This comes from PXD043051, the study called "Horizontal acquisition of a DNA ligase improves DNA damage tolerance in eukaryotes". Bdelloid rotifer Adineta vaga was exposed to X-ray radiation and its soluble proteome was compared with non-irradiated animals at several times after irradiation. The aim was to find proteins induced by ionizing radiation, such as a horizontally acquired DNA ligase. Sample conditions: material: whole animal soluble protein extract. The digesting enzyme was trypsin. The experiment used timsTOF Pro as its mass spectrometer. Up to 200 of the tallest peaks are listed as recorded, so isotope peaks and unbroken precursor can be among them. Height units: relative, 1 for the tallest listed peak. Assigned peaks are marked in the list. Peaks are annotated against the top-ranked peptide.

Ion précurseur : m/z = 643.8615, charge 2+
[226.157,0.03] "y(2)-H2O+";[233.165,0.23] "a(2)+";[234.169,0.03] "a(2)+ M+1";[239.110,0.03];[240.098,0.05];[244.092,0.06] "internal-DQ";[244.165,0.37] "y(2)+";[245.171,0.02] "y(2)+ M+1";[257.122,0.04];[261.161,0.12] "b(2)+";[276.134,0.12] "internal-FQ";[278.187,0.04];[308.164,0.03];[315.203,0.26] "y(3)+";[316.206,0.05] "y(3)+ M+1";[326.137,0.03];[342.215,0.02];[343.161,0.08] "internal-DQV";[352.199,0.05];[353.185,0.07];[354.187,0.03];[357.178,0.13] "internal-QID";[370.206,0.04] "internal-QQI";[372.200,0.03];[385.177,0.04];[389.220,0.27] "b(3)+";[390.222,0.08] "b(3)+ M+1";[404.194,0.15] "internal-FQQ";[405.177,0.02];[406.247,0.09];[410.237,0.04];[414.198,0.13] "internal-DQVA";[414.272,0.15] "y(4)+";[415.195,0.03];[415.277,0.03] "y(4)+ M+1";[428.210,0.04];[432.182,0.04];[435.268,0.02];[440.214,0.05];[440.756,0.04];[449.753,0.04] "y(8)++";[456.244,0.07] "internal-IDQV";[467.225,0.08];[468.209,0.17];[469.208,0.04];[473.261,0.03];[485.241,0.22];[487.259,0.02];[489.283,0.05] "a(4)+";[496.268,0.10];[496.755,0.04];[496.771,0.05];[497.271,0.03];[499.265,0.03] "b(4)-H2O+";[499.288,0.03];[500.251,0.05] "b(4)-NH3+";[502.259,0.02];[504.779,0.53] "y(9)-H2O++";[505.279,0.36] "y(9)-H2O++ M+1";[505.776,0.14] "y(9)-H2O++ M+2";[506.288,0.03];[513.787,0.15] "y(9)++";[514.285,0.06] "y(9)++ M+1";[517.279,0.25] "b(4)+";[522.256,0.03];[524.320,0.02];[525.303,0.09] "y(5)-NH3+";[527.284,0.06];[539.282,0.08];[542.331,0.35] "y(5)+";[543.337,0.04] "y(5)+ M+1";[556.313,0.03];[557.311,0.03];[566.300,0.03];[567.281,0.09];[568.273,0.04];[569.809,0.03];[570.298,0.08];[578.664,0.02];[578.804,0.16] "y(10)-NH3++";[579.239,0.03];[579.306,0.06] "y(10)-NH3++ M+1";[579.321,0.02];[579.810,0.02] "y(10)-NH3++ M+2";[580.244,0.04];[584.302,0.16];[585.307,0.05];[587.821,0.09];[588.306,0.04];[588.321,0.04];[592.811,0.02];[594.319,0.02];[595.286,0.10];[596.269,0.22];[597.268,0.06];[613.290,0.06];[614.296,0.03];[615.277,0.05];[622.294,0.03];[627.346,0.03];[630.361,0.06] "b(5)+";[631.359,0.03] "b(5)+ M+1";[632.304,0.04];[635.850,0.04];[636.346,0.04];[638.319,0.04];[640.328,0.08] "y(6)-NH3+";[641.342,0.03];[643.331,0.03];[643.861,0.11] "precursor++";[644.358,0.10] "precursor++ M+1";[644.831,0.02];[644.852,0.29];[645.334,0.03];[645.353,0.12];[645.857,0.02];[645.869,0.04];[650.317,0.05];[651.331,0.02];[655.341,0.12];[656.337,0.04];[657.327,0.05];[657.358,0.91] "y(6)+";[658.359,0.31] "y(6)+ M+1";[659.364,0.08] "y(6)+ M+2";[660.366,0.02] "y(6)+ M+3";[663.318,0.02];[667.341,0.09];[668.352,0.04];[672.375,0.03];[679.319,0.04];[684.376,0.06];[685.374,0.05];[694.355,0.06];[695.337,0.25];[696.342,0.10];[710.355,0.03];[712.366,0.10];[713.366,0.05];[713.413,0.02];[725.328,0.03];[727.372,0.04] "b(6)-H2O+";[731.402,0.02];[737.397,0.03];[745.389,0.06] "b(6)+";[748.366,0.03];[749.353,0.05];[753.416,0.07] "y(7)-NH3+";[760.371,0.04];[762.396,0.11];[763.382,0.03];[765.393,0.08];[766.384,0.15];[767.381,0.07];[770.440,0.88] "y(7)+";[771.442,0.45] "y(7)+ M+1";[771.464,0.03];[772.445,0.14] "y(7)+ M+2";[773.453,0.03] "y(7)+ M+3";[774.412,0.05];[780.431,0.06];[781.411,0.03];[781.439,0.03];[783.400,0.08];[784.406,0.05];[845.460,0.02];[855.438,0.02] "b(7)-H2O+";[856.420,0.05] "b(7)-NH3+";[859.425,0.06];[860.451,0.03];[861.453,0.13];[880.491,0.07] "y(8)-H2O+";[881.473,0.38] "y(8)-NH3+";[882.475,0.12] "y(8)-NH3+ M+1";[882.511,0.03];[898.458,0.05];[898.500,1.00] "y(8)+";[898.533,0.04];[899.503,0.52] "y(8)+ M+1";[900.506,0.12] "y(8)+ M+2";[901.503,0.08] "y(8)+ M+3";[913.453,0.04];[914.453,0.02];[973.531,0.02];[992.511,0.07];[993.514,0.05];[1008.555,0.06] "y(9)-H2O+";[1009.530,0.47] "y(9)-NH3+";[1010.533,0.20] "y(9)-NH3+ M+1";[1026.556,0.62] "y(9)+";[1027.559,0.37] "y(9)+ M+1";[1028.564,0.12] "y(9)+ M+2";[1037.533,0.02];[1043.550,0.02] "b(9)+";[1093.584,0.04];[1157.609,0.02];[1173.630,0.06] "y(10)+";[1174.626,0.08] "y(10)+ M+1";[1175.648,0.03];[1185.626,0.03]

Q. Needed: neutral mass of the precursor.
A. 1285.708 Da, calculated as (m/z − 1.00728) × 2.

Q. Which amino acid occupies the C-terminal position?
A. Lysine, written K.

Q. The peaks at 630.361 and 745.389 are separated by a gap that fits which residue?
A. Between the peaks lies a gap of 115.028, matching aspartate (D), for which the residue mass is 115.027.

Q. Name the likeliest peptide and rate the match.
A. LFQQIDQVAPK
Match confidence: 99%
Lower-ranked matches: none

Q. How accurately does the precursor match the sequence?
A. The calculated m/z equals 643.8588; accordingly, the error equals +4.2 ppm.